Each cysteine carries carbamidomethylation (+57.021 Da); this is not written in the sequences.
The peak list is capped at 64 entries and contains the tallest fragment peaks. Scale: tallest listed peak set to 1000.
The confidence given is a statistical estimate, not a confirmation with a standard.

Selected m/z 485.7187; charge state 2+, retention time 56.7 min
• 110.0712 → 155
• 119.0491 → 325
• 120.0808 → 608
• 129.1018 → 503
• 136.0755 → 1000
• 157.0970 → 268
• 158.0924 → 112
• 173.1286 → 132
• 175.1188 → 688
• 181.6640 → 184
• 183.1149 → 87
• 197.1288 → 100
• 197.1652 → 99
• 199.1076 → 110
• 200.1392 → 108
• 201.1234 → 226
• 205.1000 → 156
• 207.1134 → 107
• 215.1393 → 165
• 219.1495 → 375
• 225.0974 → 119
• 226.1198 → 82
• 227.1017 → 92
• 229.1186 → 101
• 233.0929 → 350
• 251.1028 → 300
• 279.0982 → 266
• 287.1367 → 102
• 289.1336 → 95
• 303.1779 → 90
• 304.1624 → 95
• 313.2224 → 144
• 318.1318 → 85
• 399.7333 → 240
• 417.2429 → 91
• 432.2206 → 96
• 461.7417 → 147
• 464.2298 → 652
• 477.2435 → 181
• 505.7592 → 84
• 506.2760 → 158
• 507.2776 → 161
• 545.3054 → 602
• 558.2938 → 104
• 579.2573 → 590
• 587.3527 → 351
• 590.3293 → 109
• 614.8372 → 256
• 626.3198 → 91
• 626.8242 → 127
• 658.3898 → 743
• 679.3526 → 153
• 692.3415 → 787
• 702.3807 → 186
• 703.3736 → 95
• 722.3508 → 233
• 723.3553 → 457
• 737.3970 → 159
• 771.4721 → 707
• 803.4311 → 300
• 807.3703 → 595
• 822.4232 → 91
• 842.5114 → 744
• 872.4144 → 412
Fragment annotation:
y(1) +R: 175.1188
y(4) +SAM: 464.2298
y(5) +D: 579.2573
y(6) +L: 692.3415
y(7) +D: 807.3703
b(2) +YD: 279.0982
y(1)-NH3: 158.0924
y(2)-NH3: 289.1336
a(2): 251.1028
Y immonium: 136.0755
Candidate: YDLDSAMR
Certainty: firm, 99%
Formula: C40H63N11O15S
Precursor mass error: +0.3 ppm
Bond coverage: 5 of 7
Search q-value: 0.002
Taxon: Mycobacterium tuberculosis
Measured neutral mass: 969.423 Da
Order not fixed by the main ion series: S5-M7

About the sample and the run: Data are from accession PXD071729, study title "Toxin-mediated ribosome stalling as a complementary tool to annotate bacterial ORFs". Organism of origin: Mycobacterium tuberculosis H37Rv. The digestion used trypsin. MS used: Orbitrap Eclipse.